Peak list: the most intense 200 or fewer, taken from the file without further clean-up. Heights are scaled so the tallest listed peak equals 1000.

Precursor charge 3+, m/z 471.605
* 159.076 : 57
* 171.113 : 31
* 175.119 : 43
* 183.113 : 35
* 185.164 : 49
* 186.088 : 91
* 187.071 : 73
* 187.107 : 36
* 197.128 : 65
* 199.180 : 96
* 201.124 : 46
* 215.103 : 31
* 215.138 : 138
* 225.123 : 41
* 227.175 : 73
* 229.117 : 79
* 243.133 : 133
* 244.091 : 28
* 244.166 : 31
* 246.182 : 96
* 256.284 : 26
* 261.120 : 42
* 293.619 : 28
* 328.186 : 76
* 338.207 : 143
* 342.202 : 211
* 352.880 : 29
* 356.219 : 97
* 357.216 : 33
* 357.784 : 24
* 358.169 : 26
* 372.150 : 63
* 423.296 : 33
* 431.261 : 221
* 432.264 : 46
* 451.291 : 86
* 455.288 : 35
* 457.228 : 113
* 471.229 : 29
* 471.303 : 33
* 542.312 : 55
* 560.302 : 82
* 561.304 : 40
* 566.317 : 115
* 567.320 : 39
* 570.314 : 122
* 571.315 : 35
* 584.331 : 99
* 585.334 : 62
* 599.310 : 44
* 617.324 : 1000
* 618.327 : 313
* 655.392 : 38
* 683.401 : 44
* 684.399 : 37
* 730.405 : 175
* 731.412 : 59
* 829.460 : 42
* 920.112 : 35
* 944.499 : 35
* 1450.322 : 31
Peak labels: 159.08 int. GE-CO; 171.11 int. LG; 186.09 int. GQ; 187.07 int. GE; 187.11 int. DV-CO; 199.18 int. LL-CO; 201.12 int. LD-CO; 215.10 int. DV; 215.14 a(2); 225.12 b(2)-H2O; 227.18 int. LL; 229.12 int. LD; 243.13 b(2); 244.09 int. GEG; 246.18 y(2); 328.19 int. LDV; 338.21 b(3)-H2O; 342.20 int. LLD; 356.22 b(3); 357.22 y(3)-NH3; 372.15 int. GEGQ; 431.26 y(4); 432.26 y(4) isotope; 451.29 b(4)-H2O; 455.29 int. LLLD; 560.30 y(5); 561.30 y(5) isotope; 566.32 b(5)-H2O; 567.32 b(5)-H2O isotope; 584.33 b(5); 585.33 b(5) isotope; 599.31 y(6)-H2O; 617.32 y(6); 618.33 y(6) isotope; 683.40 b(6); 684.40 b(6) isotope; 730.41 y(7); 731.41 y(7) isotope; 944.50 y(9)
Ranking:
* ELLLDVLGEGQVK	99%
Chemical formula: C63H109N15O21; Theoretical neutral mass: 1411.7922 Da; Explained intensity: 81%; Bond coverage: 9 of 12; Protein: HupH hydrogenase expression protein C-terminal domain-containing protein (aq_669, O66900); Residues: 41-53; Species: Aquifex aeolicus

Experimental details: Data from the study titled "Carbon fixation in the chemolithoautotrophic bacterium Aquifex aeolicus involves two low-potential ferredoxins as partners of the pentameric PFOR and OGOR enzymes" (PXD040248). Taxonomy: Aquifex aeolicus. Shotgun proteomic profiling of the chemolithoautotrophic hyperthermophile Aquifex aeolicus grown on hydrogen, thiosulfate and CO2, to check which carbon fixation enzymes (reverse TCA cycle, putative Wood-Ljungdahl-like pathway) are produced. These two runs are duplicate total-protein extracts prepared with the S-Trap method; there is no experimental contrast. Sample details: strain: VF5; material: cells; medium: SME mineral medium with thiosulfate under H2/CO2; time: late exponential phase; extract: total protein extract (5% SDS), S-Trap digestion. The peptides come from proteins digested with trypsin. For these measurements the instrument was Q Exactive and fragmentation was done by HCD.